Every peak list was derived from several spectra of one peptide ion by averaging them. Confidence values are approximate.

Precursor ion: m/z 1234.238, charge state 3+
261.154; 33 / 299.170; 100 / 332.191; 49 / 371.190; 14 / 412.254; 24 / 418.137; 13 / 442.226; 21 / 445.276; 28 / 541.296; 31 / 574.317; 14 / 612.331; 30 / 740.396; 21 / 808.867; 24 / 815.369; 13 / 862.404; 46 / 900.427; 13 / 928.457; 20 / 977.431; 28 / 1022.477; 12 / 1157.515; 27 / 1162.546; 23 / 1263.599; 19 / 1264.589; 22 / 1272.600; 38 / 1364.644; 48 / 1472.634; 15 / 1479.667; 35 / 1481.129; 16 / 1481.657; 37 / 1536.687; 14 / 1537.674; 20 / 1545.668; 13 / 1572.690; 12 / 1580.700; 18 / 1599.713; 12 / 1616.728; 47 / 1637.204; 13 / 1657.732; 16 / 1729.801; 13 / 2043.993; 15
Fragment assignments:
261.154	y2 +NK
332.191	y3 +A
445.276	y4 +I
574.317	y5 +E
862.404	y7 +C(+57.02)Q
977.431	y8 +D
1162.546	y10 +GK
1263.599	y11 +T
1364.644	y12 +T
1479.667	y13 +D
1616.728	y14 +H
808.867	y14(2+)
1729.801	y15 +I
1022.477	y18(2+) +SVQ
1272.600	y22(2+)
1580.700	y27(2+)
299.170	b3 +VAQ
412.254	b4 +L
541.296	b5 +E
612.331	b6 +A
740.396	b7 +Q
900.427	b8 +C(+57.02)
1157.515	b10 +QE
1657.732	b14
1599.713	y14-17
1472.634	y25-17(2+)
371.190	internal-QLE
418.137	internal-C(+57.02)QE
442.226	internal-AQLE
1264.589	y11 iso1
Proposed peptides: {"VAQLEAQC(+57.02)QEPC(+57.02)KDSVQIHDTTGKDC(+57.02)QEIANK": "99%"}
Mods: carbamidomethylation on C8, carbamidomethylation on C12 and carbamidomethylation on C26 | Monoisotopic mass: 3699.6927 Da | Bond coverage: 20 of 31 | Protein: Fibrinogen gamma chain (Fgg, Q8VCM7) | Residues: 153-184 | Order not shown by the fragments: V1-Q3, Q9-E10, P11-D14, S15-Q17, G23-K24, C26-Q27, N31-K32

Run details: Material from Mus musculus was analysed. Fragmentation | HCD.